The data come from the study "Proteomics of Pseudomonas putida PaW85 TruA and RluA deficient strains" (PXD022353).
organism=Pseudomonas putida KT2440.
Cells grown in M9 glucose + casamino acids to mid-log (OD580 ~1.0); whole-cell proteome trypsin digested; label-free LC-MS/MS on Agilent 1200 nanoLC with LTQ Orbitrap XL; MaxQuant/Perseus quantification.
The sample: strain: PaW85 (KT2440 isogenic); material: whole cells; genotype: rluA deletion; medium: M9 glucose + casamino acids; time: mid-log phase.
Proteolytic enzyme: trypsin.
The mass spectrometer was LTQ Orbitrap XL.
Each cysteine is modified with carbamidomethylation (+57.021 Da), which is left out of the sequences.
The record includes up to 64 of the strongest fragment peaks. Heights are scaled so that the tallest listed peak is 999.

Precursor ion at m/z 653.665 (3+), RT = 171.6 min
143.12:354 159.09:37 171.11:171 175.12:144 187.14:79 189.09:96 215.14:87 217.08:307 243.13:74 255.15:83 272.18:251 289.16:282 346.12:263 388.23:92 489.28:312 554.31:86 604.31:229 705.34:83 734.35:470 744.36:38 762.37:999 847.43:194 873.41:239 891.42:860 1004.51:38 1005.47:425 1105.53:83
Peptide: GLEQNALQTLEGTDTVGGR - very strong
Modified residues: none | Elemental formula: C80H135N25O32 | Backbone bonds with an ion: 9 of 18 | Taxon: Pseudomonas putida
Ion assignments: 762.37 -> y8, 891.42 -> y9, 143.12 -> a2, 489.28 -> y5, 217.08 -> int TD, 289.16 -> y3, 873.41 -> y9-H2O, 604.31 -> y6, 171.11 -> b2, 175.12 -> y1, 189.09 -> int TD-CO, 388.23 -> y4, 215.14 -> int TL, 187.14 -> int TL-CO, 243.13 -> int LE, 744.36 -> y8-H2O, 1004.51 -> y10